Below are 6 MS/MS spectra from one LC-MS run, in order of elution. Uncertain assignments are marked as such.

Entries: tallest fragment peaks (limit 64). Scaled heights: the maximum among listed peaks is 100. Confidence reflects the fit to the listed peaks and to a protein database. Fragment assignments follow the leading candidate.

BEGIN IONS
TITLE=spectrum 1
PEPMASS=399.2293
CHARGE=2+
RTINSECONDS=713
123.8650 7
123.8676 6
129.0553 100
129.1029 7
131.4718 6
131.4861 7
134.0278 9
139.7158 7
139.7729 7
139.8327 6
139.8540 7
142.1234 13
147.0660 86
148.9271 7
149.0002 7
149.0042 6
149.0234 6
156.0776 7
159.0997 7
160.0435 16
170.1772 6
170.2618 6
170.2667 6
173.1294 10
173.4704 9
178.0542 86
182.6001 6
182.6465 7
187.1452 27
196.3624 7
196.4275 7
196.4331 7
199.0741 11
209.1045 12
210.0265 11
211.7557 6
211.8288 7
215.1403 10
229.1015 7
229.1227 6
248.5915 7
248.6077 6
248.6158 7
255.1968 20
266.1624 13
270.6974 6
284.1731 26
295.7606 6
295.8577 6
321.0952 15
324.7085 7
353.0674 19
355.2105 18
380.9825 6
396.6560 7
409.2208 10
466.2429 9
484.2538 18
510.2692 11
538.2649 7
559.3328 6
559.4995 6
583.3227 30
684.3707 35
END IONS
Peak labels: y1-H2O 129.10, a2 187.15, b2 215.14, y2-H2O 266.16, y2 284.17, y3 355.21, y4-H2O 466.24, y4 484.25, y5 583.32, y6 684.37
Candidate sequences:
- ITVEAHK | 99%
Mass error: -0.3 ppm | Protein match: Large ribosomal subunit protein uL15 (rplO, Q1Q158) | Species: Kuenenia stuttgartiensis | Specificity: one end was not made by the enzyme

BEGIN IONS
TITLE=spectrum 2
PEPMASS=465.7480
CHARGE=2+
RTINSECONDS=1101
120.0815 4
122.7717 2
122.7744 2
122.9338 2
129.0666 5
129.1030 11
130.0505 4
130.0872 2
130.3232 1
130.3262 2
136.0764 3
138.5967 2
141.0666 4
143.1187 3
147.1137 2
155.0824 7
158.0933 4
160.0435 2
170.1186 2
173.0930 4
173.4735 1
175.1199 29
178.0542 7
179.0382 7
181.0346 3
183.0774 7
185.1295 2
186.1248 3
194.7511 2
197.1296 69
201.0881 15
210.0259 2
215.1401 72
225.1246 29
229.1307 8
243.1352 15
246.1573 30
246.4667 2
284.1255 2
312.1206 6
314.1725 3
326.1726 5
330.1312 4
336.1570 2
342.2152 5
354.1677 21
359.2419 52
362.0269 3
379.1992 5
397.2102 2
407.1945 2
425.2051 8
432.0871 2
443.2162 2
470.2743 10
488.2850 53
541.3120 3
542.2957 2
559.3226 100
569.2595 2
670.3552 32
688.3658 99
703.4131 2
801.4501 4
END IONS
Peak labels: y1-NH3 158.09, EA-CO internal 173.09, y1 175.12, EA-H2O internal 183.08, LA internal 185.13, EA internal 201.09, a2 215.14, b2-H2O 225.12, y2-NH3 229.13, b2 243.14, y2 246.16, EAE-H2O internal 312.12, LEA internal 314.17, EAE internal 330.13, y3-NH3 342.22, b3-H2O 354.17, y3 359.24, b4-H2O 425.21, b4 443.22, y4-H2O 470.27, y4 488.29, y5-H2O 541.31, y5-NH3 542.30, y5 559.32, y6-H2O 670.36, y6 688.37, y7 801.45
Candidate sequences:
- ELEAELAR | 99%
Mass error: -0.4 ppm | Protein match: Exonuclease SbcC (KsCSTR_07100, Q1PZM2) | Species: Kuenenia stuttgartiensis | Specificity: one end was not made by the enzyme

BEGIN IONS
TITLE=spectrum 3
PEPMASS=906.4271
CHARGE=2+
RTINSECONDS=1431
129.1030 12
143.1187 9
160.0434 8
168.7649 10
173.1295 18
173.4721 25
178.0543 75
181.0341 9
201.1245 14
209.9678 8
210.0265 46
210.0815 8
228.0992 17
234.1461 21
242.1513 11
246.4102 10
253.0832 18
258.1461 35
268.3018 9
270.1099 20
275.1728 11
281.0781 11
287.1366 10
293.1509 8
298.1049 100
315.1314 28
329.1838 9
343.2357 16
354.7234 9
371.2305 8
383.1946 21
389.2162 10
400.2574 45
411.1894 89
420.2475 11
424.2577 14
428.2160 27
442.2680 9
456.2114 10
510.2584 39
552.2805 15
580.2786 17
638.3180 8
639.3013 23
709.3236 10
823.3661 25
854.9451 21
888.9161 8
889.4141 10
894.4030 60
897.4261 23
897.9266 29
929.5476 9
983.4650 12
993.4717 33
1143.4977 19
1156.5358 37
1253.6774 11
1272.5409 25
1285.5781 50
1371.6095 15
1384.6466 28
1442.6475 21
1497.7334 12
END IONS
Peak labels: y1-H2O 129.10, y2 234.15, a2 287.14, b2-NH3 298.10, b2 315.13, b3-NH3 411.19, y4 420.25, b3 428.22, b4-NH3 510.26, y5 580.28, b5-H2O 638.32, b5-NH3 639.30, y6 709.32, y7 823.37, y8 894.40, parent-H2O 2+ 897.43, parent-NH3 2+ 897.93, y9 993.47, y10 1156.54, y11 1285.58, y12 1384.65, y13 1497.73
Candidate sequences:
- QE(+57.02)LVEYVANEC(+57.02)SVSK | 50%
- (+57.02)-QELVEYVANEC(+57.02)SVSK | 15%
Too few site-determining ions to place the modification firmly.

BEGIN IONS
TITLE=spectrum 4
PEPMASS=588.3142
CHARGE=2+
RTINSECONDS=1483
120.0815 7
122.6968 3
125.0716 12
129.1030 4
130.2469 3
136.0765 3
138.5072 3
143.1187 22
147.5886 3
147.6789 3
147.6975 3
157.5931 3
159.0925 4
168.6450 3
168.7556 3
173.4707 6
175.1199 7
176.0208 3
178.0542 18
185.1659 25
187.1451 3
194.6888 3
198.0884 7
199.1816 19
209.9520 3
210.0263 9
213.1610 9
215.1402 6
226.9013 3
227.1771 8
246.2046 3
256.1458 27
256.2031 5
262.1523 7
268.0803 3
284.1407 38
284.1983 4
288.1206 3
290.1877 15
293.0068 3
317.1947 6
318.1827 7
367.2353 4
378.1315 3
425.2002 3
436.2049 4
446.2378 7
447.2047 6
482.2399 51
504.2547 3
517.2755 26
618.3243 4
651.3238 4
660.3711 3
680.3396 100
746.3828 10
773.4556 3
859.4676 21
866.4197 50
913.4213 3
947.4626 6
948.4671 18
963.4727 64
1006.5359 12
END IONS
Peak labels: immonium Y 136.08, immonium W 159.09, y1 175.12, a2 185.17, b2 213.16, PW-CO internal 256.15, PW internal 284.14, y3 317.19, y7-NH3 2+ 425.20, y4 446.24, PWY internal 447.20, y8 2+ 482.24, y5 517.28, y6 680.34, y7 866.42, y8 963.47
Candidate sequences:
- IVPWYAEAAR | 99%
Mass error: +0.3 ppm | Protein match: Putative hydroxylamine oxidoreductase hao (hao_2, A0A2C9CG41) | Species: Kuenenia stuttgartiensis | Specificity: one end was not made by the enzyme

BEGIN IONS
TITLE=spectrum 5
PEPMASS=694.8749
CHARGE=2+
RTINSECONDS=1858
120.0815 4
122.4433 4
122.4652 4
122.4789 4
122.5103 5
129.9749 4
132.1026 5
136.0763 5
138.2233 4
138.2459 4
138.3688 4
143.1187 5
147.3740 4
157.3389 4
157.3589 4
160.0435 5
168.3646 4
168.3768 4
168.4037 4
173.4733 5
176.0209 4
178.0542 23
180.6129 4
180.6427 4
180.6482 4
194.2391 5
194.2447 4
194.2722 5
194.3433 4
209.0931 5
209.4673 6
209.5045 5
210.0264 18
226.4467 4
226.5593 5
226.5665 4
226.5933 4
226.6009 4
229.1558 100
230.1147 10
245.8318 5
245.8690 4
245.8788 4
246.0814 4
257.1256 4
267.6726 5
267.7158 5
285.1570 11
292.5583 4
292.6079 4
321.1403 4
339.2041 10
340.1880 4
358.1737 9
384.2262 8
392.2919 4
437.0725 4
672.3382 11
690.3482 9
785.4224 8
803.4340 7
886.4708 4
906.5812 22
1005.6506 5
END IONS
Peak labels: y1 132.10, immonium Y 136.08, y2 229.16, b3 230.11, y3-H2O 339.20, y3-NH3 340.19, TQQ internal 358.17, b7-H2O 672.34, b7 690.35, b8-H2O 785.42, b8 803.43, b9-H2O 886.47
Candidate sequences:
- ATGPYSLITQQPL | 85%
Mass error: +0.4 ppm | Protein match: DNA-directed RNA polymerase subunit beta (rpoB, Q1Q128) | Species: Kuenenia stuttgartiensis | Specificity: one end was not made by the enzyme

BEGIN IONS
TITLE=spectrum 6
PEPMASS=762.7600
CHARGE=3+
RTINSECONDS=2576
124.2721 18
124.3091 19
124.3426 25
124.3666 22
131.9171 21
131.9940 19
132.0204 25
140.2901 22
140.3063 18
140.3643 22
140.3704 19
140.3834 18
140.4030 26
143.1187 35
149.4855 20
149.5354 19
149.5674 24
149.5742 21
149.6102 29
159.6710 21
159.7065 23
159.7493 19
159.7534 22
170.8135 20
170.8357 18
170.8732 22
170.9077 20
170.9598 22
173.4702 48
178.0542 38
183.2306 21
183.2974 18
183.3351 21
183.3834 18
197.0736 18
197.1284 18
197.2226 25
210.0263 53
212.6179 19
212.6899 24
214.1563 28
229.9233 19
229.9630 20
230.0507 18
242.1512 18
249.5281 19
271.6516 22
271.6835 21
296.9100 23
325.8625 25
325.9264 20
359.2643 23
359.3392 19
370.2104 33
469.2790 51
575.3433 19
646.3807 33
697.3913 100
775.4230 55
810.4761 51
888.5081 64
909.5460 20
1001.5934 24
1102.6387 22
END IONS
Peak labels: a1 143.12, a2 214.16, b2 242.15, y3 359.26, b3 370.21, b4 469.28, y5 575.34, y6 646.38, b6 697.39, y7 775.42, b7 810.48, y8 888.51, b8 909.55, y9 1001.59, y10 1102.64
Candidate sequences:
- (+57.02)-IAQVLDIVSGMTLLEASELVK | 75%

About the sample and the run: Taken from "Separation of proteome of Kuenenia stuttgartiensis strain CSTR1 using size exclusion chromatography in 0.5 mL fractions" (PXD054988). Sample species: Candidatus Kuenenia stuttgartensis. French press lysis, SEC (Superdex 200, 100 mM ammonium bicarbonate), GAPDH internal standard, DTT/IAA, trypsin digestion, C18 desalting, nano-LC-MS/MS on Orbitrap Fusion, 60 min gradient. Peptides were generated by digestion with trypsin. These are HCD spectra acquired on Orbitrap Fusion.